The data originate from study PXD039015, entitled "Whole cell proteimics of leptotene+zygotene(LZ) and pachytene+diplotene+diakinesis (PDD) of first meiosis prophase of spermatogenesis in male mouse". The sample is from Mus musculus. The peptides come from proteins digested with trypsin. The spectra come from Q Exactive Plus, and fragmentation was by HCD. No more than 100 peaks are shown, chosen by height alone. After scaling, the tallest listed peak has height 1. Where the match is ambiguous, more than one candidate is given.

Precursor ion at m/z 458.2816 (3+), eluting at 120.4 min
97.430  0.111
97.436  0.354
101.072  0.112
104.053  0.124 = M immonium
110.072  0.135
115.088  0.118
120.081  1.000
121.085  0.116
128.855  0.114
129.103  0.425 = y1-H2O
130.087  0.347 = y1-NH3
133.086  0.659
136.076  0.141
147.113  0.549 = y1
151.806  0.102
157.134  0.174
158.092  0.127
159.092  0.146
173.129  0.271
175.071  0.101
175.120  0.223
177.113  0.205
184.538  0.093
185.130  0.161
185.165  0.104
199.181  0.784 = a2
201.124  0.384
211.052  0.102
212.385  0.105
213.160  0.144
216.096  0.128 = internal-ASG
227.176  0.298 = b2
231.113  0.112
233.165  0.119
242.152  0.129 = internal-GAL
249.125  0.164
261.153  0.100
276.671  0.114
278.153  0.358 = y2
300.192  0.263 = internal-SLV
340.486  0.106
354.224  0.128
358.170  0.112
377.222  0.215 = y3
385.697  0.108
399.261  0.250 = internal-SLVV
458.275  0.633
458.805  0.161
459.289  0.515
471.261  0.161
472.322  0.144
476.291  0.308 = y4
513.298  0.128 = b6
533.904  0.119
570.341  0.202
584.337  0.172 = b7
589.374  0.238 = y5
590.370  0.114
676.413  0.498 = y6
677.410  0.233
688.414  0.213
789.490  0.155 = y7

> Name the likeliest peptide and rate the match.
ILAASGALSLVVMK (confidence 0.99)

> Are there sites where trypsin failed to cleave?
No site was missed.